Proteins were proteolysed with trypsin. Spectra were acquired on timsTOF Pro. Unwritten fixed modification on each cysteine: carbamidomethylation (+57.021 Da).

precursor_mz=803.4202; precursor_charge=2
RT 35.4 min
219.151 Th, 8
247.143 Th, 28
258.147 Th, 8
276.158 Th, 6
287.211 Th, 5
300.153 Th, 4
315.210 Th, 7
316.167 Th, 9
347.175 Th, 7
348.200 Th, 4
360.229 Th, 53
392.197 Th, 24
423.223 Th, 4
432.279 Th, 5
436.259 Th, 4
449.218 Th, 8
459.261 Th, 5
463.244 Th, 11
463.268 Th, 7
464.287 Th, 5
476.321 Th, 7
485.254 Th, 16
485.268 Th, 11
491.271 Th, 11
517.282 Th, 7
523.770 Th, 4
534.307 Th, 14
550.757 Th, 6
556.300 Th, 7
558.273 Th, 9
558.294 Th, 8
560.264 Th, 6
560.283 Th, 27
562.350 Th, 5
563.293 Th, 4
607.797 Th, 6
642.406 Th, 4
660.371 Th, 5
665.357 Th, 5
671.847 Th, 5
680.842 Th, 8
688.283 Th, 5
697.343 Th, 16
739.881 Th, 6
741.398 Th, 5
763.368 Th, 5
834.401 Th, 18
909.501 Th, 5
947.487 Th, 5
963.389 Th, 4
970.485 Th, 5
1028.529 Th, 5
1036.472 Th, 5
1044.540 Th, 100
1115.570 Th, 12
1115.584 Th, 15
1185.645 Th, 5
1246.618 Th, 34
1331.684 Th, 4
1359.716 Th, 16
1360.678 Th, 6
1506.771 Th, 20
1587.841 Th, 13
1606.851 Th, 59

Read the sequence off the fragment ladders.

Given a precursor m/z of 803.4202 and a charge of 2+, the neutral mass equals 1604.826 Da.

y series, read from the C-terminus, beginning at water plus a proton (19.018):
y2 276.158: +257.140 = tentatively E + K, or R + T, order unknown
y3 423.223: +147.065 = F
y4 560.283: +137.060 = H
y5 697.343: +137.060 = H
y6 834.401: +137.058 = H
y7 947.487: +113.086 = L/I
y8 1044.540: +97.053 = P
y9 1115.570: +71.030 = A
y10 1246.618: +131.048 = M
y11 1359.716: +113.098 = L/I
y12 1506.771: +147.055 = F
Delta (MH+ - last y): 99.06 = V

With a proton (1.007) as the starting point, the b ladder from the N-terminus reads:
b2 247.143: +246.136 = tentatively F + V, order unknown
b3 360.229: +113.086 = L/I
b4 491.271: +131.042 = M
b ion 909.501: +418.230 = an open gap

Together the steps give VFLMAPLHHHF<gap 257.140>, with each open stretch written as its mass. L is written for L/I.

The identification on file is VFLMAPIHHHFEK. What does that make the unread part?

257.140 = EK (calculated 257.138)
The whole peptide comes to 1604.829 Da, against 1604.826 measured.

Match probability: 0.99
Ions assigned: 276.158: y2, 423.223: y3, 560.283: y4, 697.343: y5, 834.401: y6, 947.487: y7, 1044.540: y8, 1115.570: y9, 558.294: y9(2+), 1246.618: y10, 1359.716: y11, 1506.771: y12, 247.143: b2, 360.229: b3, 491.271: b4, 909.501: b8, 258.147: y2-H2O, 671.847: y11-NH3(2+), 219.151: a2, 316.167: internal LMA